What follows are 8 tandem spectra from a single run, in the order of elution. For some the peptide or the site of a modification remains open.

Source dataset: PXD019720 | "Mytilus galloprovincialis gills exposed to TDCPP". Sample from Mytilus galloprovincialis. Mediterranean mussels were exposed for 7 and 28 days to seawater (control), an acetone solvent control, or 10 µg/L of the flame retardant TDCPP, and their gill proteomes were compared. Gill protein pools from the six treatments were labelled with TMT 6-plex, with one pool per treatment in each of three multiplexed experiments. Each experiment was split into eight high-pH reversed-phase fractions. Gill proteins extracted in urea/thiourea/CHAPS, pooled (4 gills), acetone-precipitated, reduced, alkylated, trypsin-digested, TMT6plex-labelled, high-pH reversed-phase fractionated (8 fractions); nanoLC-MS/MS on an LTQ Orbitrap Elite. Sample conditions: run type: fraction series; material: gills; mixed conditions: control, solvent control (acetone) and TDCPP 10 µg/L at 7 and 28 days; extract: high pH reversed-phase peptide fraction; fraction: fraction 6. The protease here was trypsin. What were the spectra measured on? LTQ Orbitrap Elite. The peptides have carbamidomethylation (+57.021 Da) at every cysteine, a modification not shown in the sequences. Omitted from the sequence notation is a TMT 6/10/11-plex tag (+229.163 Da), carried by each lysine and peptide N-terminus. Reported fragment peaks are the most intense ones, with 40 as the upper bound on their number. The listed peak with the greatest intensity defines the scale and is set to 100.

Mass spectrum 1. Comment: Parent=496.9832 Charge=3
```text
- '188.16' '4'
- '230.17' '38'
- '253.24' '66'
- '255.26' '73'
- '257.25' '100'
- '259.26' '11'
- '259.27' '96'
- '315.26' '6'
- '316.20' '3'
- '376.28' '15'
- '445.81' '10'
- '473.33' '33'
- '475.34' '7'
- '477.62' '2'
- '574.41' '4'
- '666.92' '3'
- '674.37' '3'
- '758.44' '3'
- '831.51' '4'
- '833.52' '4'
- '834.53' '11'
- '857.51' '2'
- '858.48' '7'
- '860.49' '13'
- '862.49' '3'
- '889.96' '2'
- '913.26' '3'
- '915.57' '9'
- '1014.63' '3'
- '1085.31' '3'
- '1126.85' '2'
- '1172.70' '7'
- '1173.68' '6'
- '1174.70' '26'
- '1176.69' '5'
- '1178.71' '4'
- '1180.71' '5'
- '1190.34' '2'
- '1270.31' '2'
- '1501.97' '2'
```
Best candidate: INKSDPK
How sure: long shot, 35%
Also possible: none found
Assignments: 230.17 is cleaved tag; 315.26 is a(1); 376.28 is y(1); 473.33 is y(2); 1014.63 is y(5)-H2O

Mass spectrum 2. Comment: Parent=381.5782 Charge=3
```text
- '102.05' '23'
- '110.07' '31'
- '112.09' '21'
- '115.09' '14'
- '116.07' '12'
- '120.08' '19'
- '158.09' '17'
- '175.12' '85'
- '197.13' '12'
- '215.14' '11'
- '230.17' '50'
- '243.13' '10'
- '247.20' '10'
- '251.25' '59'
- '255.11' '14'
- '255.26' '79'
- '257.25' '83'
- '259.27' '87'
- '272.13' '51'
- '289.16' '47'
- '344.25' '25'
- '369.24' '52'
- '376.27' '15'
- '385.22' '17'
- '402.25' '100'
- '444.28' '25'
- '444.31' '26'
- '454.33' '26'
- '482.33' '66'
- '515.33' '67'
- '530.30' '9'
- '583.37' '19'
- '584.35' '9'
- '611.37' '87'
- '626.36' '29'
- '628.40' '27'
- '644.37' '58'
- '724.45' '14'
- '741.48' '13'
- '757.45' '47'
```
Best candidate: RIEIINR
How sure: very likely, 90%
Also possible: LRELINR (long shot, 5%)
Another sequence also explains some of the peaks.
Assignments (top candidate): 102.05 is imm E; 112.09 is imm R-NH3; 158.09 is y(1)-NH3; 175.12 is y(1); 215.14 is int(IE-CO); 230.17 is cleaved tag; 243.13 is int(IE); 272.13 is y(2)-NH3; 289.16 is y(2); 385.22 is y(3)-NH3; 402.25 is y(3); 482.33 is b(2)-NH3; 515.33 is y(4); 611.37 is b(3)-NH3; 626.36 is y(5)-H2O; 628.40 is b(3); 644.37 is y(5); 724.45 is b(4)-NH3; 741.48 is b(4); 757.45 is y(6)

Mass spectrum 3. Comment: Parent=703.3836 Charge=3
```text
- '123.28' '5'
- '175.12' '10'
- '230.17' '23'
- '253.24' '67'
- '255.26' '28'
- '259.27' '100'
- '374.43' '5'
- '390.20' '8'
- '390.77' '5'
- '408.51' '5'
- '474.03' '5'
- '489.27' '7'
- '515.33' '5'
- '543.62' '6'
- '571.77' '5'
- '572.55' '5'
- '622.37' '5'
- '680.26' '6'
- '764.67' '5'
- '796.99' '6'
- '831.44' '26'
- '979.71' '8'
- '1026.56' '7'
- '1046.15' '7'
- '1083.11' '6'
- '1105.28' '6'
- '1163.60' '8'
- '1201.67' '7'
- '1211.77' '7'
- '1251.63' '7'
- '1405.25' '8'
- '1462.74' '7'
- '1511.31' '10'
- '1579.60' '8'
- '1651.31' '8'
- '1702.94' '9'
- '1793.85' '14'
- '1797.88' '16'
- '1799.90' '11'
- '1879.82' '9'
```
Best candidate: CVATKSGDANMQVIR
How sure: likely, 80%
Also possible: none found
Assignments: 175.12 is y(1); 230.17 is cleaved tag; 390.20 is b(1); 489.27 is b(2); 515.33 is y(4); 831.44 is y(7)

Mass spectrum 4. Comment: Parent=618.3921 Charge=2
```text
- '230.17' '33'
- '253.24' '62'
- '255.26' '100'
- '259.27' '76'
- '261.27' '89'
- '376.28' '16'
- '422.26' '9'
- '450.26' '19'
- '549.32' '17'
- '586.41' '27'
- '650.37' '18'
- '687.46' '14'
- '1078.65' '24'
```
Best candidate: GYVTPIK
How sure: likely, 80%
Also possible: none found
Assignments: 230.17 is cleaved tag; 376.28 is y(1); 422.26 is a(2); 450.26 is b(2); 549.32 is b(3); 586.41 is y(3); 650.37 is b(4); 687.46 is y(4)

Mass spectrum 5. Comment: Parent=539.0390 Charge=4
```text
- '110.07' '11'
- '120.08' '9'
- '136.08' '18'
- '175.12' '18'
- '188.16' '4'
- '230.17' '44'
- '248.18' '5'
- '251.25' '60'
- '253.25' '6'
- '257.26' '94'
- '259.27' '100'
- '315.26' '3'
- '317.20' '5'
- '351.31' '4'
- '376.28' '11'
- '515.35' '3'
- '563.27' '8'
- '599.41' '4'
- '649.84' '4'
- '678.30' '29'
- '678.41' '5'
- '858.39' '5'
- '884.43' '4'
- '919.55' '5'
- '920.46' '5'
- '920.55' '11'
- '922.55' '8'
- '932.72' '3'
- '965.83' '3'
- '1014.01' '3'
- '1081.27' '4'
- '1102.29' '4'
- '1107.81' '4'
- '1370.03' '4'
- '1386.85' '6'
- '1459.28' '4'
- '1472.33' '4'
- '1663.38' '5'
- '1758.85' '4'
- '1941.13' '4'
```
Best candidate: SMDDYKEMYKR
How sure: very likely, 85%
Also possible: none found
Assignments: 136.08 is imm Y; 175.12 is y(1); 230.17 is cleaved tag; 317.20 is b(1); 515.35 is y(2)-NH3; 563.27 is b(3); 678.30 is b(4); 678.41 is y(3)-NH3

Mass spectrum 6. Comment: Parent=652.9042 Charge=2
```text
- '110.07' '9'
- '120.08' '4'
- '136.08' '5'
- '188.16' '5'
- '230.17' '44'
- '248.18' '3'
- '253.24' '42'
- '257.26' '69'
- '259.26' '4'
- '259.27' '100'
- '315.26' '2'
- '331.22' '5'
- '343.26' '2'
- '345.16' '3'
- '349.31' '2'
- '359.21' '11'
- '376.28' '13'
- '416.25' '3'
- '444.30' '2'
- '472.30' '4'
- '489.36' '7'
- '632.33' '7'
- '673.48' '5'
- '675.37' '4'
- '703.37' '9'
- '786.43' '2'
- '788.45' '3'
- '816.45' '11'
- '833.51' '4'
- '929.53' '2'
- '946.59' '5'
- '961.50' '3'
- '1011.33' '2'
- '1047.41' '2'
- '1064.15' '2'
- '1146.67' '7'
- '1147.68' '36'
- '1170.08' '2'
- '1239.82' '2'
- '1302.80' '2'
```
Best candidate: ECLAILK
How sure: long shot, 30%
Also possible: ELCAILK (long shot, 20%)
These differ by one swap of neighbours.
Assignments (top candidate): 230.17 is cleaved tag; 331.22 is a(1); 359.21 is b(1); 376.28 is y(1); 489.36 is y(2); 632.33 is b(3); 673.48 is y(4); 675.37 is a(4); 703.37 is b(4); 788.45 is a(5); 816.45 is b(5); 929.53 is b(6); 946.59 is y(6)

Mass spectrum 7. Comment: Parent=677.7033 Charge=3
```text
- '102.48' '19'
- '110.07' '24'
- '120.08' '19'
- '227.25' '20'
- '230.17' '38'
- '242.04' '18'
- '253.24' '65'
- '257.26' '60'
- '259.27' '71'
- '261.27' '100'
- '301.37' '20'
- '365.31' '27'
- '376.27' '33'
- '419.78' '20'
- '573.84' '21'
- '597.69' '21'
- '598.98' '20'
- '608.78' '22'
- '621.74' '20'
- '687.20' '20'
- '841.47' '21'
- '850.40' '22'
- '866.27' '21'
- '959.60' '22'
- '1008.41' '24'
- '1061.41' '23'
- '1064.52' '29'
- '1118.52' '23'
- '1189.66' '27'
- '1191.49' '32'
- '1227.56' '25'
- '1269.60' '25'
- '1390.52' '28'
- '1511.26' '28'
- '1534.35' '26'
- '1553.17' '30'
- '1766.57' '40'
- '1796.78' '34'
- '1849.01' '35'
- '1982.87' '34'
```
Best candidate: no reliable match

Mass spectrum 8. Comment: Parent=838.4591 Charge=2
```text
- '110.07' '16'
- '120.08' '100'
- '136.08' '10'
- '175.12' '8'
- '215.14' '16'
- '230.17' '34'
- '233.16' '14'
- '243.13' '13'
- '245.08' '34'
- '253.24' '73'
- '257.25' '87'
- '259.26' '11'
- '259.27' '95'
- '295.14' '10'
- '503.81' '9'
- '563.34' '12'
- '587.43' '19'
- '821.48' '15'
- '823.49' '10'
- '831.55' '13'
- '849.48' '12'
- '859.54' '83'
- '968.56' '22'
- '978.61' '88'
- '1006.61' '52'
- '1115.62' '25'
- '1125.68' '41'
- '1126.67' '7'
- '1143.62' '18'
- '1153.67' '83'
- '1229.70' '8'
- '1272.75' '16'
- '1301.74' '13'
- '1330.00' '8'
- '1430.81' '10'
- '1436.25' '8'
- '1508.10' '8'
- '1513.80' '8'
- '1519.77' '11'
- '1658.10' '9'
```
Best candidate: KTGNFFFLED
How sure: toss-up, 50%
Also possible: none found
Assignments: 120.08 is imm F; 230.17 is cleaved tag; 245.08 is y(2)-H2O; 503.81 is b(5)++; 587.43 is b(1); 831.55 is a(4); 859.54 is b(4); 978.61 is a(5); 1006.61 is b(5); 1125.68 is a(6); 1153.67 is b(6)